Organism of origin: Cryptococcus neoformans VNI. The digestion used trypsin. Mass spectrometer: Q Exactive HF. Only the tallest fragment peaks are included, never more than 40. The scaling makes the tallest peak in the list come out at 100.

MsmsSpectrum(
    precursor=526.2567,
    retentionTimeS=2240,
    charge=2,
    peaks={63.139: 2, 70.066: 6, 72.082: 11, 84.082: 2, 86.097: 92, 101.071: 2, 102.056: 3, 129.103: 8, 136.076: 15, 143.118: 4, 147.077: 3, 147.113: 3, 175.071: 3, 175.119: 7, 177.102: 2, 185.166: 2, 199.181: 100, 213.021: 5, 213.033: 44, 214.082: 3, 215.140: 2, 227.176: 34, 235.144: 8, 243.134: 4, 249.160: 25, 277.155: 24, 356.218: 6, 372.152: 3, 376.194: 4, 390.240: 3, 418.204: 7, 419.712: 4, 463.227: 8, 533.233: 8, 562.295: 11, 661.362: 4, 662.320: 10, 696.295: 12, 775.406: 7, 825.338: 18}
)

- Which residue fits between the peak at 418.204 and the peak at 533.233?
  For a gap of 115.029, the match is aspartate (D), with residue mass 115.027.

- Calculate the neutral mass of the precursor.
  The calculation (m/z − 1.00728) × 2 returns 1050.499 Da.

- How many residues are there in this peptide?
  Peptide length = 8 residues.

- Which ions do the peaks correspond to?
  175.119,y1+
418.204,y3+
533.233,y4+
696.295,y5+
825.338,y6+
227.176,b2+
356.218,b3+
199.181,a2+
215.140,internal IE-CO
243.134,internal IE
86.097,immonium L/I
102.056,immonium E
136.076,immonium Y

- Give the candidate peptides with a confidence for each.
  {"LIEYDNER": "very high, 99%"}

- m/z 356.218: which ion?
  m/z 356.218, ion b3+, the first 3 residues (LIE), charge 1+.